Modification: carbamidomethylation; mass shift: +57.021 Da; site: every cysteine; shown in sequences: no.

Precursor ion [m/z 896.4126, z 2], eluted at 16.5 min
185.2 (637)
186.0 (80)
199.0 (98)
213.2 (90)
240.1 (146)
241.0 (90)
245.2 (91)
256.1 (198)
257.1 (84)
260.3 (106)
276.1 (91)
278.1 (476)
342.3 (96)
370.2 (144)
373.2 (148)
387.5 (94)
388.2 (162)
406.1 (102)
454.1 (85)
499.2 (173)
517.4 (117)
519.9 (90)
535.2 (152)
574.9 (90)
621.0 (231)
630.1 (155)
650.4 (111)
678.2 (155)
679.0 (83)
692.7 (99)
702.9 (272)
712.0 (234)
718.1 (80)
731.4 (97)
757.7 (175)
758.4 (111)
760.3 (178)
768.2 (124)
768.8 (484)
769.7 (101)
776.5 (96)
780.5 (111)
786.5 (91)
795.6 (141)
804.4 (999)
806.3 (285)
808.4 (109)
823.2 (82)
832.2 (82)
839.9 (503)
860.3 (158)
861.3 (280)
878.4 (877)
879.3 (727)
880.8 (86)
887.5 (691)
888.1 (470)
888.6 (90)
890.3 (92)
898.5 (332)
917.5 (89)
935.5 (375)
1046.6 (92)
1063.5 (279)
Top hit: IAANEETQERDEQMK (almost certain, 99%)
Mods: none; Chemical formula: C71H118N22O30S; Matched intensity: 45%; Backbone bonds with an ion: 12 of 14; Protein: Nuclear autoantigenic sperm protein (Nasp, B1AU75); Protein positions: 444-458; Precursor neutral mass: 1790.811 Da
Fragment annotation: 278.1: y_2+ | 406.1: y_3+ | 535.2: y_4+ | 650.4: y_5+ | 806.3: y_6+ | 935.5: y_7+ | 1063.5: y_8+ | 712.0: y_11++ | 768.8: y_12++ | 804.4: y_13++ | 839.9: y_14++ | 185.2: b_2+ | 256.1: b_3+ | 370.2: b_4+ | 499.2: b_5+ | 388.2: y_3-H2O+ | 342.3: a_4+ | 887.5: prec-H2O++

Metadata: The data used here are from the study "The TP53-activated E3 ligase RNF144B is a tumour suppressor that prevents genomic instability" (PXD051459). Organism(s): Mus musculus. Conditions of this sample: material: oncogene-expressing (E1A, HRas G12V) mouse embryonic fibroblasts; genotype: Rnf144b knockdown (shRNA); medium: DMEM with 10% FBS. Enzyme used for proteolysis: trypsin. Instrument: Orbitrap Eclipse; fragmentation: HCD. Expect fragment mass errors of up to 0.5 m/z.